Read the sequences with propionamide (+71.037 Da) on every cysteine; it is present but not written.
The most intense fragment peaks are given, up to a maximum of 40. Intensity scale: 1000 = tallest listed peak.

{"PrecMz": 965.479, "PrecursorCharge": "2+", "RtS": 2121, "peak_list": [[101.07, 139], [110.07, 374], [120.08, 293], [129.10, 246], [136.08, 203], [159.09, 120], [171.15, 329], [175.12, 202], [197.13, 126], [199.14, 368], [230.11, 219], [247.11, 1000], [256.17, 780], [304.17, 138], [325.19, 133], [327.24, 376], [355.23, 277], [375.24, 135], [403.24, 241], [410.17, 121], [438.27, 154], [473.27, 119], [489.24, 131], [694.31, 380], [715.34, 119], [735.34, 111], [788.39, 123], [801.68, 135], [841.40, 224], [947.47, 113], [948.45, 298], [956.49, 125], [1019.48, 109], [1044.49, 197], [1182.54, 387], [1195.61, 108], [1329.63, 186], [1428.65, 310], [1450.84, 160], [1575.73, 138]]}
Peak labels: 247.11 y2 +PM; 410.17 y3 +Y; 735.34 y6 +PVE; 1428.65 y12; 1575.73 y13 +F; 199.14 b2 +VV; 256.17 b3 +G; 355.23 b4 +V; 1195.61 b11; 171.15 a2; 327.24 a4; 197.13 internal PV; 304.17 internal GVF; 403.24 internal VGVF; 489.24 internal PVEY; 694.31 internal PEDSHK; 110.07 immonium H; 120.08 immonium F; 136.08 immonium Y
Suggested sequence: VVGVFPEDSHKPVEYPM
Certainty: strong, 90%
Other candidates: none
Molecular formula: C89H132N20O26S | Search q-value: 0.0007

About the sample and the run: Cleavage enzyme: trypsin. Note that the instrument was Q Exactive.